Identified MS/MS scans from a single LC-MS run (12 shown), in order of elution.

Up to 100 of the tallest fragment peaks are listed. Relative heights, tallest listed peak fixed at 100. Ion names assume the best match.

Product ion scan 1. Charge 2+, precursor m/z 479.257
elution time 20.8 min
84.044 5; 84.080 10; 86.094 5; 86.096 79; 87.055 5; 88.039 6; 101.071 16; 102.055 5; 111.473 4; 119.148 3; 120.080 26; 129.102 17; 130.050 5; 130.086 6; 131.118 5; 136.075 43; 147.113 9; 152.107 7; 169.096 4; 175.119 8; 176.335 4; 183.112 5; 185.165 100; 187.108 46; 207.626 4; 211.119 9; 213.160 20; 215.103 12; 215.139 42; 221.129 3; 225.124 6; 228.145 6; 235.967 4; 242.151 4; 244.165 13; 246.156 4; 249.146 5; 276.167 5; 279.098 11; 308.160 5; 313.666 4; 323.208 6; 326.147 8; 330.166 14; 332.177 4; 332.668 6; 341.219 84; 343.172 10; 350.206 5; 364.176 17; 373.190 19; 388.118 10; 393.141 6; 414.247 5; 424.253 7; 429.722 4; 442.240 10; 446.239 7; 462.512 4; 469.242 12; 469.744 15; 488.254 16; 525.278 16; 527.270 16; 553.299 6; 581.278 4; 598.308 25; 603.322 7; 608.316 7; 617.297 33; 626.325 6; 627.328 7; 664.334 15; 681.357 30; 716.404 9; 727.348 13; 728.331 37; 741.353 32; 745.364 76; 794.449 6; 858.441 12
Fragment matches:
mz,ion
84.044,Imm-E-H2O
84.080,Imm-K-NH3
86.096,Imm-L/I
101.071,Imm-Q
102.055,Imm-E
129.102,y1-H2O
130.086,y1-NH3
147.113,y1
185.165,a2
213.160,b2
242.151,int. LQ
244.165,y2
323.208,b3-H2O
341.219,b3
364.176,y6-H2O^2+
424.253,y4-CH4SO
429.722,y7^2+
488.254,y4
553.299,y5-CH4SO
617.297,b5
681.357,y6-CH4SO
727.348,y6-H2O
728.331,y6-NH3
745.364,y6
858.441,y7
Leading candidate: VLQEM(+15.99)PPK - 99%
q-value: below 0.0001

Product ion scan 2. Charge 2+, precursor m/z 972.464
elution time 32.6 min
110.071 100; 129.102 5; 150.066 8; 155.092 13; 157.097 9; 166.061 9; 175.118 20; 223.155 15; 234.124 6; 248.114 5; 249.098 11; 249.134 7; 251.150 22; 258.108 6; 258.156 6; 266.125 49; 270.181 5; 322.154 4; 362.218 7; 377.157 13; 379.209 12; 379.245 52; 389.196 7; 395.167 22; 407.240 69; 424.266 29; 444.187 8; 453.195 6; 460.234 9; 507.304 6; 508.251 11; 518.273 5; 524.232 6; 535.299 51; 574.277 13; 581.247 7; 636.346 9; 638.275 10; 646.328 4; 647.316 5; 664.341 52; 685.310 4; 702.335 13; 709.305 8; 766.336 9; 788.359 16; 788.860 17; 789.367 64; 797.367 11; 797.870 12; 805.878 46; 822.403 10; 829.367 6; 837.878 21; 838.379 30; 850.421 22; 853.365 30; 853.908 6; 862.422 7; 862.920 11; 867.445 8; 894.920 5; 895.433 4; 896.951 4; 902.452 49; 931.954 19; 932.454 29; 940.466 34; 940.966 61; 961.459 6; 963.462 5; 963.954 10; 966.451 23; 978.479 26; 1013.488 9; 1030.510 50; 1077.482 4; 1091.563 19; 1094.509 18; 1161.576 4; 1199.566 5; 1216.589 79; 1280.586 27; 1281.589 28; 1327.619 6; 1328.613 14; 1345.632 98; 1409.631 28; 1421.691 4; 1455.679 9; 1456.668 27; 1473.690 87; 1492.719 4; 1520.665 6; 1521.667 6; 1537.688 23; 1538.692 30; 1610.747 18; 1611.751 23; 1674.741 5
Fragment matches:
mz,ion
110.071,Imm-H
129.102,a2
157.097,b2
175.118,y1
258.156,y2-CH4SO
270.181,b3
322.154,y2
377.157,int. HQE-H2O
379.209,int. IHQ
379.245,a4
389.196,y3-CH4SO
395.167,int. HQE
407.240,b4
444.187,int. QEW
453.195,y3
460.234,y4-CH4SO
507.304,a5
508.251,int. IHQE
518.273,b5-NH3
524.232,y4
535.299,b5
574.277,y5-CH4SO
581.247,int. HQEW
636.346,a6
638.275,y5
646.328,b6-H2O
647.316,b6-NH3
664.341,b6
702.335,b12-NH3^2+
766.336,y6
789.367,y7-CH4SO
805.878,y13-CH4SO^2+
829.367,y13-NH3^2+
837.878,y13^2+
838.379,y13^2+ isotope
850.421,b7
853.365,y7
902.452,y8-CH4SO
940.466,precursor-CH4SO^2+
940.966,precursor-CH4SO^2+ isotope
961.459,b8-NH3
963.462,precursor-H2O^2+
963.954,precursor-NH3^2+
966.451,y8
978.479,b8
1030.510,y9-CH4SO
1077.482,y9-NH3
1091.563,b9
1094.509,y9
1161.576,b10-NH3
1216.589,y10-CH4SO
1280.586,y10
1281.589,y10 isotope
1345.632,y11-CH4SO
1409.631,y11
1473.690,y12-CH4SO
1520.665,y12-NH3
1521.667,y12-NH3 isotope
1537.688,y12
1538.692,y12 isotope
1610.747,y13-CH4SO
1611.751,y13-CH4SO isotope
1674.741,y13
Leading candidate: GVIHQEWQLSQNAMM(+15.99)R - 90%; alternatively GVIHQEWQLSQNAM(+15.99)MR - 10%
These differ only in where the modification sits.
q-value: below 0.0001

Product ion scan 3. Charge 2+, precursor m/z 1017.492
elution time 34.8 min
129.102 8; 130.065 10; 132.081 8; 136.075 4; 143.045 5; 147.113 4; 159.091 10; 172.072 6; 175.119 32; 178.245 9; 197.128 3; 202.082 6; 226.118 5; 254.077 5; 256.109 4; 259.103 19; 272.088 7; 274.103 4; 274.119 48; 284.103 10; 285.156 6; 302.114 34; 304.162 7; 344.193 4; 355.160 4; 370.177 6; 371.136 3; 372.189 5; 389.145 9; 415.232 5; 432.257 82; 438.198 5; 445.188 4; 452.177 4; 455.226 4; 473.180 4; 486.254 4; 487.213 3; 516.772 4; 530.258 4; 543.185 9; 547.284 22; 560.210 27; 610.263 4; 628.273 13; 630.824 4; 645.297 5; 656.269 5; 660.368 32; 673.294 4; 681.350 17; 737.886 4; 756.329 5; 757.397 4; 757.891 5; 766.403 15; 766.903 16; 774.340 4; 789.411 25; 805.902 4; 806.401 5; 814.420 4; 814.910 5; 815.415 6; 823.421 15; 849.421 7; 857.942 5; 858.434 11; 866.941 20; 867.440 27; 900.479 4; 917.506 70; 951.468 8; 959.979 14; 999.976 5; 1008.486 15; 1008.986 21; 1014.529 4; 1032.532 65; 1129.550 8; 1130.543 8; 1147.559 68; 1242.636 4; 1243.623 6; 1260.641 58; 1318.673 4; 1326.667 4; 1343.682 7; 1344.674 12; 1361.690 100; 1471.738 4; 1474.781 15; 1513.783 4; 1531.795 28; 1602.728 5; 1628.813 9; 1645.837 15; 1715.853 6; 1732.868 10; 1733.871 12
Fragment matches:
mz,ion
159.091,Imm-W
172.072,int. NG
175.119,y1
202.082,int. SN
259.103,int. SNG
274.119,a2
284.103,b2-H2O
285.156,int. NGL
302.114,b2
304.162,y2
371.136,b3-H2O
372.189,int. SNGL
389.145,b3
415.232,y3-NH3
432.257,y3
486.254,int. DKEI
516.772,y8^2+
530.258,y4-NH3
543.185,b5-NH3
547.284,y4
560.210,b5
630.824,y10^2+
645.297,a6
656.269,b6-NH3
660.368,y5
673.294,b6
681.350,y11^2+
737.886,y12^2+
756.329,b7-H2O
757.397,y13-H2O^2+
757.891,y13-NH3^2+
766.403,y13^2+
766.903,y13^2+ isotope
774.340,b7
789.411,y6
814.420,y14-H2O^2+
814.910,y14-NH3^2+
815.415,y14-NH3^2+ isotope
823.421,y14^2+
857.942,y15-H2O^2+
858.434,y15-NH3^2+
866.941,y15^2+
867.440,y15^2+ isotope
900.479,y7-NH3
917.506,y7
951.468,y16-NH3^2+
959.979,y16^2+
1008.486,precursor-H2O^2+
1008.986,precursor-NH3^2+
1014.529,y8-H2O
1032.532,y8
1129.550,y9-H2O
1130.543,y9-NH3
1147.559,y9
1242.636,y10-H2O
1243.623,y10-NH3
1260.641,y10
1343.682,y11-H2O
1344.674,y11-NH3
1361.690,y11
1474.781,y12
1513.783,y13-H2O
1531.795,y13
1602.728,b14
1628.813,y14-NH3
1645.837,y14
1715.853,y15-NH3
1732.868,y15
1733.871,y15 isotope
Leading candidate: DWSNGLTLDDKEIDKER - 99%
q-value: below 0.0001

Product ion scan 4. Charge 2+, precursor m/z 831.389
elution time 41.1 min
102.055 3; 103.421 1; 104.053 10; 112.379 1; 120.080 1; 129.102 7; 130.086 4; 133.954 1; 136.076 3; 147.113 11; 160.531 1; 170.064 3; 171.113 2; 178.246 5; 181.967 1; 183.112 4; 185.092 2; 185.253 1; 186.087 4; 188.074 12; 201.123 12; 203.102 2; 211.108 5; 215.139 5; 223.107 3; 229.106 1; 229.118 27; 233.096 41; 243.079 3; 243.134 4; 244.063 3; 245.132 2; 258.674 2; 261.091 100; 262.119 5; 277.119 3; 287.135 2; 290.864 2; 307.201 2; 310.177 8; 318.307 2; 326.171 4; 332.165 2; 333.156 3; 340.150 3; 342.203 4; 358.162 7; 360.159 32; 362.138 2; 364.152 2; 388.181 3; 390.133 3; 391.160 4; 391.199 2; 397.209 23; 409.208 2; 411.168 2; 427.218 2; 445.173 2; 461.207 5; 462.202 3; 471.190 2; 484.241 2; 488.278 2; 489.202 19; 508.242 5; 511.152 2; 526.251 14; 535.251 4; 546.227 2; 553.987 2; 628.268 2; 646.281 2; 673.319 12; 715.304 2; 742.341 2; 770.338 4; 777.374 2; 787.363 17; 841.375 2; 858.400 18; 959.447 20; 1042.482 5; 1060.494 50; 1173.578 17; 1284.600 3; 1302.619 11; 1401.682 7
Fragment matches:
mz,ion
102.055,Imm-E
104.053,Imm-M
120.080,Imm-F
129.102,y1-H2O
130.086,y1-NH3
136.076,Imm-Y
147.113,y1
185.092,int. TT-H2O
186.087,int. AN
201.123,int. EV-CO
203.102,int. TT
211.108,int. EV-H2O
215.139,int. IT
229.118,int. EV
233.096,a2
243.079,b2-H2O
243.134,int. EI
261.091,b2
262.119,int. NF
277.119,int. FE
287.135,int. TAN
310.177,y2
332.165,a3
333.156,int. ANF
340.150,int. EVE-H2O
342.203,int. VEI
358.162,int. EVE
360.159,b3
364.152,int. FES
388.181,int. TTAN
391.160,int. NFE
397.209,y3
461.207,a4
471.190,b4-H2O
489.202,b4
508.242,y4-H2O
526.251,y4
673.319,y5
770.338,y6-NH3
787.363,y6
841.375,y7-NH3
858.400,y7
959.447,y8
1042.482,y9-H2O
1060.494,y9
1173.578,y10
1284.600,y11-H2O
1302.619,y11
1401.682,y12
Leading candidate: MEVEITTANFESYK - 99%
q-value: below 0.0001 | From protein: Thioredoxin (trxA, A0A0H5B082) | Location: 1-14

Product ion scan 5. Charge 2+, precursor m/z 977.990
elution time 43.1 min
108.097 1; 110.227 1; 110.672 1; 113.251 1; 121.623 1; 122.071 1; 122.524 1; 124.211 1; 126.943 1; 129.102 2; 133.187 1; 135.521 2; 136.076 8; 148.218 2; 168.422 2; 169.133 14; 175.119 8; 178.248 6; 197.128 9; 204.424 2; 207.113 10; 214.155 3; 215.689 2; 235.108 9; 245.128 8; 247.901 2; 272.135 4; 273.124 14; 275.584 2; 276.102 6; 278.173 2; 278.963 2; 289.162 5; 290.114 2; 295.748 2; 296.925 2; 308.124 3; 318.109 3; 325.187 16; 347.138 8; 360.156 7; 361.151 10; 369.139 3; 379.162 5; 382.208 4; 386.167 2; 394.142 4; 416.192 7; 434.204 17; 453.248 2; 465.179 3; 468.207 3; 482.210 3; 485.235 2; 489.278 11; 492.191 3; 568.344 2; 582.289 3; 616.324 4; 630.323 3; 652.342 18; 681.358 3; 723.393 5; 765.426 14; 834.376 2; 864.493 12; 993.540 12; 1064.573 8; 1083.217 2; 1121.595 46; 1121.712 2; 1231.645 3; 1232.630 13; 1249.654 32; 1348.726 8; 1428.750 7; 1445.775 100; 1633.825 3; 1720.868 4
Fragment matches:
mz,ion
136.076,Imm-Y
169.133,int. PV-CO
175.119,y1
197.128,int. PV
207.113,a2
235.108,b2
272.135,y2-NH3
276.102,int. SGM
289.162,y2
290.114,int. YSG-H2O
308.124,int. YSG
325.187,int. PVQ
361.151,b4-H2O
379.162,b4
382.208,int. PVQG
386.167,int. QGAE
453.248,int. PVQGA
489.278,y4
492.191,b5-H2O
582.289,int. PVQGAE
616.324,y11-H2O^2+
652.342,y5
723.393,y13^2+
765.426,y6
834.376,b8
864.493,y7
993.540,y8
1064.573,y9
1121.595,y10
1231.645,y11-H2O
1232.630,y11-NH3
1249.654,y11
1348.726,y12
1428.750,y13-NH3
1445.775,y13
1633.825,y15
1720.868,y16
Leading candidate: AYSGMPVQGAEVLYTVNR - 99%
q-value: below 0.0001

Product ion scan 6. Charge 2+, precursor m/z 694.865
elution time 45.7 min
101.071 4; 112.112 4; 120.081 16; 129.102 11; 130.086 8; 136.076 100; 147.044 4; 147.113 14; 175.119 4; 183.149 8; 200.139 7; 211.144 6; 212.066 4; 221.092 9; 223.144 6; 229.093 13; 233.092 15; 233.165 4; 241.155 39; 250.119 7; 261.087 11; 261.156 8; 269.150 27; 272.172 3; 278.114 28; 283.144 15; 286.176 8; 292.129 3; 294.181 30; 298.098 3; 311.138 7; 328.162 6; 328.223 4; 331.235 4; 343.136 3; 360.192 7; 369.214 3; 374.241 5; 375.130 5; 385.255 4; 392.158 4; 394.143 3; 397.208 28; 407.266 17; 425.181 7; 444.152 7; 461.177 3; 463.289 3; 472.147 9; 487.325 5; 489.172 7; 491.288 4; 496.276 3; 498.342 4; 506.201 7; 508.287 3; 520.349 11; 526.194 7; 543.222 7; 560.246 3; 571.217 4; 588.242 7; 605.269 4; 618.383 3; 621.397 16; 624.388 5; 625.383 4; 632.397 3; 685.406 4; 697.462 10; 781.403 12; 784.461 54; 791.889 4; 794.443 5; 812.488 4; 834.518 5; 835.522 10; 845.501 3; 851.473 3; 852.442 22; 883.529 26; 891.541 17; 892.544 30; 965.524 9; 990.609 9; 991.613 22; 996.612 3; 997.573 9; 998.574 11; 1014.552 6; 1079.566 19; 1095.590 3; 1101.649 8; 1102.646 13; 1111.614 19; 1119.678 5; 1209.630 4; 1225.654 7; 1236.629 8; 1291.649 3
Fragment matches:
mz,ion
120.081,Imm-F
129.102,y1-H2O
130.086,y1-NH3
136.076,Imm-Y
147.113,y1
250.119,a2
261.087,b2-NH3
278.114,b2
294.181,y2
328.162,int. NNV
328.223,int. TLL
343.136,int. NNN
374.241,int. LLF
375.130,b3-NH3
392.158,b3
407.266,y3
489.172,b4-NH3
491.288,int. YTLL
506.201,b4
520.349,y4
588.242,b5-NH3
605.269,b5
621.397,y5
784.461,y6
883.529,y7
997.573,y8
998.574,y8 isotope
1111.614,y9
1225.654,y10
Leading candidate: YNNNVYTLLFK - 99%
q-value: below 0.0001

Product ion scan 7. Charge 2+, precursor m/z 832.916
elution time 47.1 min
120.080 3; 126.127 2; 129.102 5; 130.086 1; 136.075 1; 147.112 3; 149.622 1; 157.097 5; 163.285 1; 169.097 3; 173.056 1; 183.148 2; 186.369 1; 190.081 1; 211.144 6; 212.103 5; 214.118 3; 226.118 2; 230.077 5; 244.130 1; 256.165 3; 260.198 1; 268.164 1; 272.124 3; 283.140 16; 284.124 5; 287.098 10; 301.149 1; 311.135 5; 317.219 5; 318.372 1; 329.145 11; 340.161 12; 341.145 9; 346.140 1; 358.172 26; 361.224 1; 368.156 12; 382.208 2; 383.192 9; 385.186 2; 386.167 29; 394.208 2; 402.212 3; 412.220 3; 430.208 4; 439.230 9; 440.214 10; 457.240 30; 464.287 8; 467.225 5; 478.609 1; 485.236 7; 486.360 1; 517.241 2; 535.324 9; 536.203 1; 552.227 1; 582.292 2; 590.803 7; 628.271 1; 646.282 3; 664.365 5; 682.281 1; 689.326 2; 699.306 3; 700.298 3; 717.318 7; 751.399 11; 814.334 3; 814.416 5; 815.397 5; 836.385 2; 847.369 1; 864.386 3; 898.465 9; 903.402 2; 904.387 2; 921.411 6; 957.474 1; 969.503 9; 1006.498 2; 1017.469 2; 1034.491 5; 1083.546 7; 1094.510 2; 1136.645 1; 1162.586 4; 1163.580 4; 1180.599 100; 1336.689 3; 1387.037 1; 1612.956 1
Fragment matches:
mz,ion
120.080,Imm-F
129.102,a2
130.086,y1-NH3
147.112,y1
157.097,b2
173.056,int. GD
212.103,int. PN
214.118,b3
230.077,int. GGD
260.198,y2
272.124,int. DGV
283.140,int. PNA
287.098,int. GGDG
301.149,a4
311.135,b4-H2O
317.219,y3
329.145,b4
358.172,a5
368.156,b5-H2O
382.208,int. VPNA
386.167,b5
430.208,int. PNAF
457.240,a6
464.287,y4
467.225,b6-H2O
485.236,b6
517.241,int. PNAFS
535.324,y5
582.292,b7
590.803,y11^2+
646.282,int. PNAFSE
664.365,y6
751.399,y7
898.465,y8
969.503,y9
1083.546,y10
1162.586,y11-H2O
1163.580,y11-NH3
1180.599,y11
1336.689,y13
Leading candidate: VGGDGVPNAFSEAFGIK - 99%
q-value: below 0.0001

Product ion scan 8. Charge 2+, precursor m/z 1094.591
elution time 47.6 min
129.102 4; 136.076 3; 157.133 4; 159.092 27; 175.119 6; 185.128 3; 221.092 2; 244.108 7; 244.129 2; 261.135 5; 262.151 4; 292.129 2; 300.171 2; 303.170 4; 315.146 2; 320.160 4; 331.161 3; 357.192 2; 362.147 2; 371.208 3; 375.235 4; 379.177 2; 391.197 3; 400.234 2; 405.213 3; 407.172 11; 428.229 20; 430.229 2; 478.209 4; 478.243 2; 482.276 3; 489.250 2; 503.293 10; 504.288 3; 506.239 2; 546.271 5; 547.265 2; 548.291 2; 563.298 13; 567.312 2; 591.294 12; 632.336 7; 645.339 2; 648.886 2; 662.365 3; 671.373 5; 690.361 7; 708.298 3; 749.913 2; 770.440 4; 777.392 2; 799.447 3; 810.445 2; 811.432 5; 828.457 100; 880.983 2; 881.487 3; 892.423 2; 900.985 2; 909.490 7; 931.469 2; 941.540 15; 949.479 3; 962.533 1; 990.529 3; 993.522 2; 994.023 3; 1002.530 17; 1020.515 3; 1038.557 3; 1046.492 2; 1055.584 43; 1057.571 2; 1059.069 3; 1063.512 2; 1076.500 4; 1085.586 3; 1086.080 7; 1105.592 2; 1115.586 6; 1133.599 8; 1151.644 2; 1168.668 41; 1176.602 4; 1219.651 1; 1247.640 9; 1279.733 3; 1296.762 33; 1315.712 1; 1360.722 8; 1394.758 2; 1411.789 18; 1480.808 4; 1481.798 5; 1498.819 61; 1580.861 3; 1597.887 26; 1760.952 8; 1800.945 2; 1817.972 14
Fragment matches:
mz,ion
136.076,Imm-Y
157.133,a2
159.092,Imm-W
175.119,y1
185.128,b2
221.092,int. GY
244.108,int. WG
244.129,int. DK
262.151,y2
300.171,int. LW
320.160,int. GYV
331.161,int. SDK
357.192,int. LWG
371.208,b3
375.235,y3
400.234,a4
407.172,int. WGY
428.229,b4
430.229,int. VSDK
503.293,y4
506.239,int. WGYV
563.298,a5
567.312,int. PVEQL
591.294,b5
632.336,y5
648.886,y11^2+
662.365,a6
690.361,b6
749.913,y13^2+
777.392,b7
799.447,y14^2+
810.445,y7-H2O
811.432,y7-NH3
828.457,y7
880.983,y15^2+
881.487,y15^2+ isotope
892.423,b8
900.985,y16-NH3^2+
909.490,y16^2+
941.540,y8
993.522,y17-H2O^2+
994.023,y17-NH3^2+
1002.530,y17^2+
1020.515,b9
1038.557,y9-NH3
1055.584,y9
1059.069,y18^2+
1085.586,precursor-H2O^2+
1086.080,precursor-NH3^2+
1115.586,b10-H2O
1133.599,b10
1151.644,y10-NH3
1168.668,y10
1219.651,a11
1247.640,b11
1279.733,y11-NH3
1296.762,y11
1360.722,b12
1394.758,y12-NH3
1411.789,y12
1480.808,y13-H2O
1481.798,y13-NH3
1498.819,y13
1580.861,y14-NH3
1597.887,y14
1760.952,y15
1800.945,y16-NH3
1817.972,y16
Leading candidate: ALWGYVSDKLNIPVEQLSR - 99%
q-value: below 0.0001

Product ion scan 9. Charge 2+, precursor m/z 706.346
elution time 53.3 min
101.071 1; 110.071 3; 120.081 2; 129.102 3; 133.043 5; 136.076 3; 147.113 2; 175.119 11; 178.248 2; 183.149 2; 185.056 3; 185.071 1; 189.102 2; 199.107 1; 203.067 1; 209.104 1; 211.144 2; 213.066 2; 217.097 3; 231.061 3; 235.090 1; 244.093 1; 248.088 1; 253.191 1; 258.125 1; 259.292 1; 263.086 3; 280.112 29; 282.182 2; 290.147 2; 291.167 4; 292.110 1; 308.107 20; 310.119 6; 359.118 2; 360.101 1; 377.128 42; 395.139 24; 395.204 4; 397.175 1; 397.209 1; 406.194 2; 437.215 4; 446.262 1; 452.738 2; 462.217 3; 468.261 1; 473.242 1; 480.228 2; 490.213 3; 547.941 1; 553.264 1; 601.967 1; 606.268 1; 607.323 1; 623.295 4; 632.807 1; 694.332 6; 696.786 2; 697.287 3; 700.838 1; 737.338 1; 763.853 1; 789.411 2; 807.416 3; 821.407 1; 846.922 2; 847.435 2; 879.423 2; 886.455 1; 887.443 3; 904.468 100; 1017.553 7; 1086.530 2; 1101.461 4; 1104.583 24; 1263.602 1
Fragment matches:
mz,ion
120.081,Imm-F
133.043,a1
175.119,y1
183.149,int. IP-CO
211.144,int. IP
258.125,int. AW
280.112,a2
282.182,int. PIA
290.147,y2
308.107,b2
377.128,b3-H2O
395.139,b3
395.204,y6-H2O^2+
437.215,y3
452.738,y7^2+
468.261,int. PIAW
490.213,b4-H2O
606.268,y4-NH3
623.295,y4
694.332,y5
807.416,y6
886.455,y7-H2O
887.443,y7-NH3
904.468,y7
1017.553,y8
1104.583,y9
Leading candidate: C(+57.02)FSIPIAWFDR - 99%
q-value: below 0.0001

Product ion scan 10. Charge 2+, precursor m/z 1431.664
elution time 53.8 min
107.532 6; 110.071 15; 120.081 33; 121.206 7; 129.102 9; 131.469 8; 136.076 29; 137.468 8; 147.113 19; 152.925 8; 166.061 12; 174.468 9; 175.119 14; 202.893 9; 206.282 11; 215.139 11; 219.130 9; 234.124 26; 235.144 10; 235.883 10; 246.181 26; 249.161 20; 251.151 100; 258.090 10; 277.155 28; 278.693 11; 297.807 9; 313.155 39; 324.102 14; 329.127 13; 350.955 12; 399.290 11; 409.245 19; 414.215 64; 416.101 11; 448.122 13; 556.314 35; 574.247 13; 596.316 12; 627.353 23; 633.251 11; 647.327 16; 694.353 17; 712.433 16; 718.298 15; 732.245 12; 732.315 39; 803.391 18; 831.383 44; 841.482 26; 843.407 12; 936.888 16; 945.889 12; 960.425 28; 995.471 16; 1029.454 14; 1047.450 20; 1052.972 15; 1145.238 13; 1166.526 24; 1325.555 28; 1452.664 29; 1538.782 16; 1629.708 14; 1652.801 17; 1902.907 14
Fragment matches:
mz,ion
110.071,Imm-H
120.081,Imm-F
129.102,y1-H2O
136.076,Imm-Y
147.113,y1
215.139,int. TI
246.181,y2
251.151,b2
324.102,int. YC(+57.02)
409.245,y3
414.215,b3
556.314,y4
574.247,b4
627.353,y5
732.315,b6
803.391,a7
831.383,b7
841.482,y7
945.889,b16-H2O^2+
960.425,b8
1029.454,b9-H2O
1047.450,b9
1325.555,b11
1902.907,y16
Leading candidate: LHYC(+57.02)SAVESYDYSMTTITLAFYVK - 90%
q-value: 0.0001

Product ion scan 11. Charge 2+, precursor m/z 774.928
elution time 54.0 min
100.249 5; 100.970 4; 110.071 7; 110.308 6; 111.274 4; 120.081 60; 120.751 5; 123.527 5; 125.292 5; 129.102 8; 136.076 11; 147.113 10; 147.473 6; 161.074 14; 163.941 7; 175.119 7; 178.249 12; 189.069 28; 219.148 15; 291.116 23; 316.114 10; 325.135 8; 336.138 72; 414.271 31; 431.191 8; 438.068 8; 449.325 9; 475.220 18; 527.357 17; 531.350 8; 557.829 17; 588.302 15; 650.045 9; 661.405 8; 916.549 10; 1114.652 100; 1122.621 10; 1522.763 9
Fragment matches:
mz,ion
120.081,Imm-F
129.102,y1-H2O
147.113,y1
161.074,a2
189.069,b2
336.138,b3
414.271,y4
475.220,int. PTFE
527.357,y5
557.829,y10^2+
588.302,int. PTFEI
916.549,y8
1114.652,y10
Leading candidate: GMFVPTFEIIGPIK - 99%
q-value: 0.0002

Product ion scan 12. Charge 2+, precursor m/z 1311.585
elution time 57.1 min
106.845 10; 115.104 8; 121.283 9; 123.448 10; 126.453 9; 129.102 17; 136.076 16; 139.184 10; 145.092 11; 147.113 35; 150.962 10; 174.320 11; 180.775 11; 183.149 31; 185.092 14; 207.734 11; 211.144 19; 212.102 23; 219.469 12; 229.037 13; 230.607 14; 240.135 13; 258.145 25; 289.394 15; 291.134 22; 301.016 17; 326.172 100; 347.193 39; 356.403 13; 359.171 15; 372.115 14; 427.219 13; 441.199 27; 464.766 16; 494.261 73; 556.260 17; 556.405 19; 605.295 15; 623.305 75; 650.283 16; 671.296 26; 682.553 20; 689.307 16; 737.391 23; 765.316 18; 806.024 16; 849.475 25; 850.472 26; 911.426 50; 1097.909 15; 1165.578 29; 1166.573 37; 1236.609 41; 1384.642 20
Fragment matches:
mz,ion
129.102,y1-H2O
136.076,Imm-Y
147.113,y1
258.145,y2-H2O
326.172,int. DPL
347.193,y3
427.219,int. PLDT
441.199,int. DPLD
494.261,y4
556.260,int. PLDTE
605.295,y5-H2O
623.305,y5
849.475,y7
850.472,y7 isotope
1165.578,y10
1166.573,y10 isotope
1236.609,y11
Leading candidate: QYDPLDTENYM(+15.99)ASNDLLEFAEK - 90%
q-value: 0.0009 | From protein: Dipeptidase (CTM62_05090, A0A2D3L6I0) | Location: 202-223

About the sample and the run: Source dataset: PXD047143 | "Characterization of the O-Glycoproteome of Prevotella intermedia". Organism of origin: Prevotella intermedia ATCC 25611 = DSM 20706. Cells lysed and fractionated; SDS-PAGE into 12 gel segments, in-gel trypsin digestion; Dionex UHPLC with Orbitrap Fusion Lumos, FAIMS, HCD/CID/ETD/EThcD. The sample: strain: ATCC 25611. enzyme=trypsin. Recorded on Orbitrap Fusion Lumos.